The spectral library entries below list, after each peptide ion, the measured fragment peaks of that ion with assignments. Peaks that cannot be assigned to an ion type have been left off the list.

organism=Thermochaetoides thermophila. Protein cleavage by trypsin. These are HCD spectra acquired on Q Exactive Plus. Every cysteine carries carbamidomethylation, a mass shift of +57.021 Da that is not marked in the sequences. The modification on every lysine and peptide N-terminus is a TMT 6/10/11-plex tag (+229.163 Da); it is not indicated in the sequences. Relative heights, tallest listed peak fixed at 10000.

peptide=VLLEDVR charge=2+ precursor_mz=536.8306
158.092|316 "y1-NH3"
175.119|1541 "y1"
230.170|964 "cleaved tag"
257.160|495 "y2-NH3"
274.187|10000 "y2"
301.243|570 "a1"
329.238|1168 "b1"
389.214|211 "y3"
414.327|102 "a2"
442.321|999 "b2"
527.825|107 "prec-H2O(2+)"
555.406|656 "b3"
631.340|174 "y5"
656.454|104 "a4"
684.448|901 "b4"
744.424|603 "y6"
799.475|9033 "b5"
898.544|250 "b6"
Confidence: high

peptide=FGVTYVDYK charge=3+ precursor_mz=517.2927
136.075|8765 "immonium Y"
187.107|230 "internal-VD-CO"
215.102|405 "internal-VD"
230.170|1324 "cleaved tag"
235.143|612 "internal-YV-CO"
237.123|488 "internal-TY-CO"
263.138|191 "internal-YV"
265.118|197 "internal-TY"
270.172|269 "y2(2+)"
349.243|119 "a1"
376.274|5015 "y1"
377.238|428 "b1"
378.165|255 "internal-YVD"
434.259|1409 "b2"
505.333|959 "a3"
533.327|3540 "b3"
539.338|7124 "y2"
606.380|557 "a4"
616.364|4736 "b4-H2O"
634.375|8750 "b4"
636.348|633 "y3-H2O"
654.364|10000 "y3"
735.424|279 "y4-H2O"
753.432|1931 "y4"
769.443|1929 "a5"
779.427|1365 "b5-H2O"
797.438|5161 "b5"
868.511|116 "a6"
896.505|287 "b6"
916.496|179 "y5"
1011.533|1020 "b7"
Confidence: high

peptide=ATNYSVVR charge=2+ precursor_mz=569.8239
112.087|601 "immonium R-NH3"
136.076|1305 "immonium Y"
158.092|1187 "y1-NH3"
175.119|10000 "y1"
199.144|393 "internal-VV"
230.170|4299 "cleaved tag"
257.160|2549 "y2-NH3"
273.212|1457 "a1"
274.187|697 "y2"
301.207|3543 "b1"
402.252|718 "b2"
460.287|452 "y4"
516.298|2745 "b3"
560.819|2422 "prec-H2O(2+)"
623.352|836 "y5"
651.366|836 "a4"
679.361|3161 "b4"
720.365|490 "y6-NH3"
737.392|1310 "y6"
748.382|2835 "b5-H2O"
766.393|8034 "b5"
837.466|1498 "a6"
838.441|3918 "y7"
847.452|1619 "b6-H2O"
865.462|8076 "b6"
936.534|629 "a7"
964.529|3480 "b7"
Confidence: high

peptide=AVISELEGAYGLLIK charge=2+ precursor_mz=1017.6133
136.075|640 "immonium Y"
230.169|7753 "cleaved tag"
273.212|2197 "a1"
301.206|7324 "b1"
372.280|2131 "a2"
376.274|9890 "y1"
400.274|10000 "b2"
485.361|784 "a3"
489.358|4162 "y2"
513.358|6498 "b3"
600.391|2404 "b4"
602.442|3347 "y3"
701.437|1144 "a5"
715.527|1035 "y4"
729.434|4831 "b5"
772.546|2801 "y5"
842.516|3023 "b6"
935.612|2534 "y6"
971.554|2760 "b7"
1006.651|667 "y7"
1028.580|1411 "b8"
1063.666|2779 "y8"
1099.620|1743 "b9"
1192.710|1021 "y9"
1262.676|678 "b10"
1319.698|1014 "b11"
Confidence: high

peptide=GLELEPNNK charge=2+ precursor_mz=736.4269
230.170|5014 "cleaved tag"
287.191|1034 "b1"
372.280|859 "a2"
376.275|1650 "y1"
400.274|1267 "b2"
490.318|1014 "y2"
501.323|723 "a3"
529.317|3820 "b3"
604.358|377 "y3"
614.406|527 "a4"
642.401|2447 "b4"
684.387|480 "y4-NH3"
701.413|10000 "y4"
727.422|1511 "prec-H2O(2+)"
727.918|3470 "prec-NH3(2+)"
743.449|1655 "a5"
771.444|8816 "b5"
812.446|382 "y5-H2O"
830.455|2099 "y5"
868.494|231 "b6"
943.540|1856 "y6"
982.539|625 "b7"
1072.582|1067 "y7"
1096.578|658 "b8"
1185.663|458 "y8"
Confidence: high